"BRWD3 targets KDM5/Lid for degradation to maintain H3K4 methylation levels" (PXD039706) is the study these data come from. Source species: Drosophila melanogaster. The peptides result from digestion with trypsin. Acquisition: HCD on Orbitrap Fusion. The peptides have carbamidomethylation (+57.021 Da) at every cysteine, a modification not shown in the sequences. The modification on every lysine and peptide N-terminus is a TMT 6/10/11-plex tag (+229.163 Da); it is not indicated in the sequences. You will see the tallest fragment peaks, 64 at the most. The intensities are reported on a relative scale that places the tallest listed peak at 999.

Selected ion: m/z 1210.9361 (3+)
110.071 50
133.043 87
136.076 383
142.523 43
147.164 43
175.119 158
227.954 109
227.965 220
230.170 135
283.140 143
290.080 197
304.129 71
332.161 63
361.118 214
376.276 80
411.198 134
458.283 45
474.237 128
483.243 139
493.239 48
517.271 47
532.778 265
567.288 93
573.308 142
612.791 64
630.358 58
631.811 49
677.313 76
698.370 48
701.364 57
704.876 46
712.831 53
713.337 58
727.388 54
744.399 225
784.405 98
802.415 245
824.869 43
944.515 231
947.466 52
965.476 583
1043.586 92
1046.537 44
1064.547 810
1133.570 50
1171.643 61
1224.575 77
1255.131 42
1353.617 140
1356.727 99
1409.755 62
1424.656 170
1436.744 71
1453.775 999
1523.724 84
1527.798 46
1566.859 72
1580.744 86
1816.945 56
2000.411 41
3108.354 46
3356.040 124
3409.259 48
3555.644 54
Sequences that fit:
#1 VEDAGTYVCEAVGYASYIPGQQVTVNLNVER (0.99)
PTMs: only the fixed ones | Elemental formula: C156[13C]4H249N40[15N]O53S | Calculated monoisotopic mass: 3629.7875 Da | Precursor mass error: -0.3 ppm | From protein: Terribly reduced optic lobes, isoform BD (trol, A0ACD4DAU3) | Residues: 1397-1427 | Taxon: Drosophila melanogaster | Precursor neutral mass: 3629.786 Da | Residues whose order the peaks leave open: V1-E2, A4-G5, Y14-A15, S16-Y17, G20-Q21, T24-V25, N28-E30
Peak annotations:
  133.04 Imm-C(cam)
  136.08 Imm-Y
  175.12 y1
  230.17 cleaved tag
  283.14 int(PGQ)
  290.08 int(CE)
  361.12 int(CEA)
  411.20 int(PGQQ)
  458.28 b2
  517.27 y4
  573.31 b3
  630.36 y5
  701.36 b5
  727.39 y13²⁺
  744.40 y6
  784.41 b6-H2O
  802.42 b6
  944.52 y8
  947.47 b7-H2O
  965.48 b7
  1043.59 y9
  1046.54 b8-H2O
  1064.55 b8
  1171.64 y10
  1224.58 b9
  1353.62 b10
  1356.73 y12
  1424.66 b11
  1436.74 y13-NH3
  1453.78 y13
  1523.72 b12
  1566.86 y14
  1580.74 b13
  1816.95 y16